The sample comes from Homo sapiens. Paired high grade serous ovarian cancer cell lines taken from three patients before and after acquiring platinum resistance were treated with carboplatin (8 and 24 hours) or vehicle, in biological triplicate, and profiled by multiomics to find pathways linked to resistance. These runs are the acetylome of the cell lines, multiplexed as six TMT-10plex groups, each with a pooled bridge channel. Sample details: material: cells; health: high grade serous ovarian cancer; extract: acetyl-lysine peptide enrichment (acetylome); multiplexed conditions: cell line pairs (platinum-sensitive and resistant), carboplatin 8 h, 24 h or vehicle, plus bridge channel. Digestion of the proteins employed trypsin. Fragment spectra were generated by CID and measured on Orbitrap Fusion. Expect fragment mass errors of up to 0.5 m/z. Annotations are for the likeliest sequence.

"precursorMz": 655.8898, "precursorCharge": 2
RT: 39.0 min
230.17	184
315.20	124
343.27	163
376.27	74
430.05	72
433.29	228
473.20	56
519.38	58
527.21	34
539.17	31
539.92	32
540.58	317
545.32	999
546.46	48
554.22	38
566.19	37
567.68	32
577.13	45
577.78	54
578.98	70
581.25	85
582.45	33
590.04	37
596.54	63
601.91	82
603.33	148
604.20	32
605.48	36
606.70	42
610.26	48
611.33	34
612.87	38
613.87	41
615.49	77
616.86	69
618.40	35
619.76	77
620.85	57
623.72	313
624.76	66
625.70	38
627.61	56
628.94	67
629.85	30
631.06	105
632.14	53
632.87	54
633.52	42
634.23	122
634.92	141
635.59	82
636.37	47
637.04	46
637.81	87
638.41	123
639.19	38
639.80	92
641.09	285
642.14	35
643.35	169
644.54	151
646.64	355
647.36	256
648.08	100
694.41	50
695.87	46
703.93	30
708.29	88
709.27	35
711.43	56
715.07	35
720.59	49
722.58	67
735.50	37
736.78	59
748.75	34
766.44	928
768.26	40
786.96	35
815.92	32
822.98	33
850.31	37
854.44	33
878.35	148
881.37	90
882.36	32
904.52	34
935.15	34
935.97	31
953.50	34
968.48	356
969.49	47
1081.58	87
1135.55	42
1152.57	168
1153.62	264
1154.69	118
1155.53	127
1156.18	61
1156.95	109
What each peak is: {"315.20": "a(1)", "343.27": "b(1)", "376.27": "y(1)", "433.29": "y(2)", "527.21": "b(3)-H2O", "545.32": "b(3)", "546.46": "b(3) iso1", "603.33": "y(3)", "604.20": "y(3) iso1", "646.64": "parent-H2O++", "708.29": "b(4)", "709.27": "b(4) iso1", "766.44": "y(4)", "878.35": "b(5)", "881.37": "y(5)", "882.36": "y(5) iso1", "968.48": "y(6)", "969.49": "y(6) iso1"}
Ranked matches:
  [TMT6plex]-LSDYK[Acetyl]GK[TMT6plex] (confidence 99%)
Calculated mass: 1309.7647 Da
Intensity explained: 39%
Cleavages seen: 6 of 6
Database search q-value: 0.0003